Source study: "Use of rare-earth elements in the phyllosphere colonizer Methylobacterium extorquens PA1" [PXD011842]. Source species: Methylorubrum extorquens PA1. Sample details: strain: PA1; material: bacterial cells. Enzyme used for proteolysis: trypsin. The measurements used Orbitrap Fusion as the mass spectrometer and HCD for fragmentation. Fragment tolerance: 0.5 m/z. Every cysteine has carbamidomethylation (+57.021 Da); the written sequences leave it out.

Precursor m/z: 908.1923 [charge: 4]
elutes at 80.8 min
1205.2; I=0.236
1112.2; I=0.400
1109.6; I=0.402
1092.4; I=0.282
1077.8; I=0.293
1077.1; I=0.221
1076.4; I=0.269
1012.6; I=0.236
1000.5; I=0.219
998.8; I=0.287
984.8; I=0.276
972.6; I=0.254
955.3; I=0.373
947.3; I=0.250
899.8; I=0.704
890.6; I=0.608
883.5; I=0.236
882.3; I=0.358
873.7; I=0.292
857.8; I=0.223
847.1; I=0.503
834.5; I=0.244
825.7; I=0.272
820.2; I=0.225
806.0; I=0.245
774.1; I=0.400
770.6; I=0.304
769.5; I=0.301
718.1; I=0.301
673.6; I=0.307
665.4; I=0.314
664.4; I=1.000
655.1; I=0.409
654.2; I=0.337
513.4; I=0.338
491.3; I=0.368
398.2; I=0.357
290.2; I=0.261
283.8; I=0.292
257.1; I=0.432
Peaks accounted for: 491.3: y4 | 654.2: y5 | 769.5: y6 | 882.3: y7 | 1109.6: y9 | 664.4: b7 | 673.6: b13++ | 847.1: b16++ | 890.6: b17++ | 955.3: b18++ | 1076.4: b21++ | 718.1: b21+++ | 1112.2: b22++ | 1092.4: y20++ or y9-NH3 | 665.4: b7 M+1
Putative IDs:
* AAVIHGDPHLGNYTVFSEGGEAQGINLLDYGCVR: 90%
Modified residues: only the fixed ones | Elemental formula: C159H241N45O51S | Monoisotopic mass: 3628.7369 Da | Matched intensity: 45% | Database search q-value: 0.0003 | Measured neutral mass: 3628.740 Da | Stretches of unproven order: A1-D7, P8-Y13, T14-F16, G19-E21, Q23-I25, N26-L27, G31-R34